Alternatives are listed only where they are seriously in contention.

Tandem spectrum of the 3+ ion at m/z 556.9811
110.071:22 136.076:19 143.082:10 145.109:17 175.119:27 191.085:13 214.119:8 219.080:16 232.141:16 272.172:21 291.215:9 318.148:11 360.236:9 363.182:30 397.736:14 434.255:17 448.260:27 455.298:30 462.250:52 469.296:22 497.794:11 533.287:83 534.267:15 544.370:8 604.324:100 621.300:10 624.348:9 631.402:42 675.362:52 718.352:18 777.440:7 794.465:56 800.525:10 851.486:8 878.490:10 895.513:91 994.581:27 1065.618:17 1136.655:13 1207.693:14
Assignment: [iTRAQ4plex]-SMVAAAVTYSK[iTRAQ4plex]PR, near certain, 99%
PTMs: an iTRAQ 4-plex tag on the N-terminus and an iTRAQ 4-plex tag on K11
Chemical formula: C68[13C]6H125N19[15N]2O20S
Calculated mass: 1667.9272 Da
Precursor mass error: -3.5 ppm
Bond coverage: 12 of 12
Protein match: ATP synthase F(0) complex subunit g, mitochondrial (Atp5mg, Q9CPQ8)
Location: 14-26
Measured neutral mass: 1667.921 Da
Cleavage: one end was not made by the enzyme
Marked peaks: 175.119 -> y1, 272.172 -> y2, 544.370 -> y3, 631.402 -> y4, 794.465 -> y5, 397.736 -> y5 2+, 895.513 -> y6, 448.260 -> y6 2+, 994.581 -> y7, 497.794 -> y7 2+, 1065.618 -> y8, 1136.655 -> y9, 1207.693 -> y10, 232.141 -> b1, 363.182 -> b2, 462.250 -> b3, 533.287 -> b4, 604.324 -> b5, 675.362 -> b6, 777.440 -> y5-NH3, 878.490 -> y6-NH3, 434.255 -> a3, 143.082 -> internal AA, 214.119 -> internal AAA, 360.236 -> internal SK[iTRAQ4plex], 624.348 -> internal TYSK[iTRAQ4plex], 136.076 -> Imm-Y, 145.109 -> cleaved tag

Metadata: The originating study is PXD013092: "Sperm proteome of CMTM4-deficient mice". Organism of origin: Mus musculus. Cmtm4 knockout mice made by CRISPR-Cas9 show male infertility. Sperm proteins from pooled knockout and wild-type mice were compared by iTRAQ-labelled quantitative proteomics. Experimental condition: material: sperm; itraq mix: Cmtm4 knockout and wild type. Protease used: trypsin. Acquisition was done on Q Exactive.